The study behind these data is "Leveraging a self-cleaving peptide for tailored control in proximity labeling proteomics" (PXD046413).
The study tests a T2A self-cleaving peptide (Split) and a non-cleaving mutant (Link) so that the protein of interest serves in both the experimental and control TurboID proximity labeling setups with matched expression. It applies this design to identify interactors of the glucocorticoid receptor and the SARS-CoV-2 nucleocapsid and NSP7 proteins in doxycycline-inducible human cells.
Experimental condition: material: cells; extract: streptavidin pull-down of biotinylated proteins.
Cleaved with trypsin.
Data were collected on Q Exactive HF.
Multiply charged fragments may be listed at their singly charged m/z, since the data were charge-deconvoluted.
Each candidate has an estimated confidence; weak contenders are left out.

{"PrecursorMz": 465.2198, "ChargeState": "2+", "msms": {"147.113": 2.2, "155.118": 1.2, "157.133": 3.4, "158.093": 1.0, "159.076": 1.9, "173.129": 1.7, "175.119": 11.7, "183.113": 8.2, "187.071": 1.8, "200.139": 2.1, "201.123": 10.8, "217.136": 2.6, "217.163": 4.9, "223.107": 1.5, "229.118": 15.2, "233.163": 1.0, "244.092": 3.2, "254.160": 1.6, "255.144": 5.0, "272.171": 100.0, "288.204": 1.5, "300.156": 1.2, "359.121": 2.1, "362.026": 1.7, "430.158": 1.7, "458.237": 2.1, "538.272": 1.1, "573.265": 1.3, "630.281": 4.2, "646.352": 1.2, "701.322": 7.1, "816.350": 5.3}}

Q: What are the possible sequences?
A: LDAGDADPR (almost certain)

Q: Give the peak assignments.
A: 175.12 y1 +R; 272.17 y2 +P; 458.24 y4 +AD; 573.27 y5 +D; 630.28 y6 +G; 701.32 y7 +A; 816.35 y8 +D; 229.12 b2 +LD; 300.16 b3 +A; 158.09 y1-NH3; 254.16 y2-H2O; 255.14 y2-NH3; 201.12 a2; 159.08 internal DA-CO; 187.07 internal DA; 244.09 internal DAG; 359.12 internal DAGD

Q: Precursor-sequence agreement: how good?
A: The error is 0.0 ppm relative to the theoretical m/z of 465.2198.

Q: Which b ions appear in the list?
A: b2 and b3.

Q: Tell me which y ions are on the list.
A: y1, y2, y4, y5, y6, y7 and y8.